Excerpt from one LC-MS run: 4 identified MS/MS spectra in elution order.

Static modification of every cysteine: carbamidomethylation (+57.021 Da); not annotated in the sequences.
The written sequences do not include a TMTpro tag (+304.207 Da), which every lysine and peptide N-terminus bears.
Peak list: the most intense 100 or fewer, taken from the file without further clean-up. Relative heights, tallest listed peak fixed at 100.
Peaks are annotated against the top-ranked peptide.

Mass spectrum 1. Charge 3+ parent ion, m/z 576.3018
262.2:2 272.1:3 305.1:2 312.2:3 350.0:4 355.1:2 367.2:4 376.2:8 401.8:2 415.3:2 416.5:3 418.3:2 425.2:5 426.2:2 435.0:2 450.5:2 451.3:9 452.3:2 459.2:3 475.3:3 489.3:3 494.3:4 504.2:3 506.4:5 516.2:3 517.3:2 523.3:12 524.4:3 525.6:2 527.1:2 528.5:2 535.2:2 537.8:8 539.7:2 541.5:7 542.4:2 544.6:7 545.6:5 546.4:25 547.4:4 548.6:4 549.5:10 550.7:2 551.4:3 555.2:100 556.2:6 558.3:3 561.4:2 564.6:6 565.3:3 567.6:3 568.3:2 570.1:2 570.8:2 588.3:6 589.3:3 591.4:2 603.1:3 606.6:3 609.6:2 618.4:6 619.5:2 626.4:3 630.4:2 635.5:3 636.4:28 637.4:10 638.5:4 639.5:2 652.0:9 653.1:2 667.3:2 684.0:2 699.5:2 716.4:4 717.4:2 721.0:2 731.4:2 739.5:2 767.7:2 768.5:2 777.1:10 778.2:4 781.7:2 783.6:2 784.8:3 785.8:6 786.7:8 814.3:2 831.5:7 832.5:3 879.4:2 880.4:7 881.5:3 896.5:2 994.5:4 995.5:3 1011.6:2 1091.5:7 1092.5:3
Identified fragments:
mz,ion
312.2,y2
425.2,y3
588.3,y4
716.4,y5
831.5,y6
994.5,y7
1091.5,y8
546.4,y8^2
451.3,y10^3
376.2,b1
523.3,b2
636.4,b3
896.5,b5
1011.6,b6
652.0,b8^2
777.1,b10^2
426.2,y3 13C
524.4,b2 13C
589.3,y4 13C
637.4,b3 13C
717.4,y5 13C
832.5,y6 13C
995.5,y7 13C
1092.5,y8 13C
Potential peptides:
1. AM[+15.9949]LPYDQYLHR [0.99]

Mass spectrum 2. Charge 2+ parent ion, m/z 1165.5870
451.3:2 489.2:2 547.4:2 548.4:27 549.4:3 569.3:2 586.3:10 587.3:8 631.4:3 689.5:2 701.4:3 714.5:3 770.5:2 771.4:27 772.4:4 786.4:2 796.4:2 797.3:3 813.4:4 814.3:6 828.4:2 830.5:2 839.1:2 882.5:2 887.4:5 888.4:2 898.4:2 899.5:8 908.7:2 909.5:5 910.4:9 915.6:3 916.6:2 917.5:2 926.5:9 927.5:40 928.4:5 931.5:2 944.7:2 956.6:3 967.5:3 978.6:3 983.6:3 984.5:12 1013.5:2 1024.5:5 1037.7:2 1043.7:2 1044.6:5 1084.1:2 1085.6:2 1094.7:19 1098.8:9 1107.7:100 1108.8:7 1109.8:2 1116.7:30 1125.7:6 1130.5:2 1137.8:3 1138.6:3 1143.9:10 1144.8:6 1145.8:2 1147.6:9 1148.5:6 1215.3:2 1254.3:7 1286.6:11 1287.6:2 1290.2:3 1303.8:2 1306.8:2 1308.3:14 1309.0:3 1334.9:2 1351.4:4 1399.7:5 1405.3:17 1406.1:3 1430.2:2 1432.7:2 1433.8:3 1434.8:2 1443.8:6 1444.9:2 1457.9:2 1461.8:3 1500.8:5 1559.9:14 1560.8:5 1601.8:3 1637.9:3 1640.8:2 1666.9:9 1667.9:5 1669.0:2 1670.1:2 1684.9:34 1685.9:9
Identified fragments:
mz,ion
451.3,y1
548.4,y2
830.5,y4
931.5,y5
1044.6,y6
1559.9,y11
771.4,b4
828.4,b5
1024.5,b7
1286.6,b9
1399.7,b10
1500.8,b11
1601.8,b12
631.4,y3-H3PO4
813.4,y4-NH3
1461.8,y11-H3PO4
910.4,y13-H2O^2
1684.9,b13-H3PO4
1116.7,precursor-H3PO4^2
549.4,y2 13C
772.4,b4 13C
1287.6,b9 13C
1560.8,y11 13C
1685.9,b13-H3PO4 13C
Potential peptides:
1. GMYDGPVFDLTTT[+79.9663]PK [0.98]

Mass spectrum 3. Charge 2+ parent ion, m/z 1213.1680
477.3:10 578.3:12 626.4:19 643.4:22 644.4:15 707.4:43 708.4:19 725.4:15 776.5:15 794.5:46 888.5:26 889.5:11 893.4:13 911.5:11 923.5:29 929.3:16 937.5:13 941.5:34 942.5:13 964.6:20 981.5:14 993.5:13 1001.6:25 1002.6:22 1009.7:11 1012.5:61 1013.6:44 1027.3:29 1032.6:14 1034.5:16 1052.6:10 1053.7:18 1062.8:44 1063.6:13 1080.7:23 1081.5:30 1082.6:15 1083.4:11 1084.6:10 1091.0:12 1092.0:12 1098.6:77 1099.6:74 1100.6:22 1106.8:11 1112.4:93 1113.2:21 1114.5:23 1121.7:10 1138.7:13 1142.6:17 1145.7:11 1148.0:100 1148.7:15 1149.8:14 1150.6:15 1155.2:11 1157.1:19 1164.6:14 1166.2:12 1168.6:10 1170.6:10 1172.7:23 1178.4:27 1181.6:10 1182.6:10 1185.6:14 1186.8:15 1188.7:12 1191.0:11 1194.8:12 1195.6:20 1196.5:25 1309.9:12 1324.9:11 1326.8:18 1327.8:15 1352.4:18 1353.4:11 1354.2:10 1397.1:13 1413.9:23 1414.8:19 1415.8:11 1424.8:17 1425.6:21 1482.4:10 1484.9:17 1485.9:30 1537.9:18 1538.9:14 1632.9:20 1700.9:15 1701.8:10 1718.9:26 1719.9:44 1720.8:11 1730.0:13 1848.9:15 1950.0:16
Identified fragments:
mz,ion
725.4,y7
888.5,y8
1001.6,y9
1326.8,y12
1413.9,y13
1484.9,y14
1718.9,y16
477.3,b2
578.3,b3
707.4,b4
794.5,b5
941.5,b6
1012.5,b7
1424.8,b11
1537.9,b12
1700.9,b13
1062.8,b17^2
1112.4,b18^2
776.5,b5-H2O
923.5,b6-H2O
1081.5,b8-H2O
1196.5,b9-H2O
889.5,y8 13C
942.5,b6 13C
1013.6,b7 13C
1082.6,b8-H2O 13C
1327.8,y12 13C
1414.8,y13 13C
1538.9,b12 13C
1701.8,b13 13C
Potential peptides:
1. TATESFASDPILYRPVAVAL [0.99]

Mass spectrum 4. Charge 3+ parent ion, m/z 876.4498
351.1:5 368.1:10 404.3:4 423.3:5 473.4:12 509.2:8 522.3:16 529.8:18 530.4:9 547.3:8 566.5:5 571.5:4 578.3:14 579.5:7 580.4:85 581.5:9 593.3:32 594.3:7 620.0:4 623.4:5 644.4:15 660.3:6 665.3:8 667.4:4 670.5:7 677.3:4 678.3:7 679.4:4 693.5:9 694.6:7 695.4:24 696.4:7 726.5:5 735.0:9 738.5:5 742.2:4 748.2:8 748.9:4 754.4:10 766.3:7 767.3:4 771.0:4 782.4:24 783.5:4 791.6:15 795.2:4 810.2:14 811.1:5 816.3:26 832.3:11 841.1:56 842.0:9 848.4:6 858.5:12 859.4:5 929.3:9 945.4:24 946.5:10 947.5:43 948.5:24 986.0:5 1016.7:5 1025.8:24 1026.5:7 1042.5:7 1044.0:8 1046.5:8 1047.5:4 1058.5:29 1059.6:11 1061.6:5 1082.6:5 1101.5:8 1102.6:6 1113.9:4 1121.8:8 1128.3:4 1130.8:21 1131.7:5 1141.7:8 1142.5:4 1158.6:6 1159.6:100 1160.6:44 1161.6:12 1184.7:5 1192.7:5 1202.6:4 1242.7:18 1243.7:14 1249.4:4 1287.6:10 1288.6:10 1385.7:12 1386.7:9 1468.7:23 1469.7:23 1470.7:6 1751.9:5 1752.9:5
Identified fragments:
mz,ion
368.1,y2
578.3,y4
665.3,y5
947.5,y8
1046.5,y9
1242.7,y11
1468.7,y13
782.4,b4
945.4,b5
473.4,b5^2
1058.5,b6
529.8,b6^2
1159.6,b7
580.4,b7^2
1385.7,b9
693.5,b9^2
791.6,b11^2
841.1,b12^2
1751.9,b13
1025.8,b16^2
1130.8,b18^2
858.5,y7-H2O
754.4,a4
579.5,y4 13C
783.5,b4 13C
946.5,b5 13C
948.5,y8 13C
1047.5,y9 13C
1059.6,b6 13C
1160.6,b7 13C
1243.7,y11 13C
1386.7,b9 13C
1469.7,y13 13C
1752.9,b13 13C
Potential peptides:
1. NDTFYLTPEPVVAPNSPIWY [0.99]

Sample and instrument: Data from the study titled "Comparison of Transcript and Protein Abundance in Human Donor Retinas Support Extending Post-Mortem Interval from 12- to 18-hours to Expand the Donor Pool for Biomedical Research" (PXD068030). Sample origin: Homo sapiens. Recorded for this sample: material: retina (macular punch inferior to fovea); mixed in multiplex: post-mortem interval 12 h and 18 h, 7 donors; fraction: high pH fraction 26% acetonitrile. Protease: trypsin. Tandem mass spectra were obtained on Orbitrap Eclipse by means of CID fragmentation. MS2 resolution: low (0.5 m/z tolerance).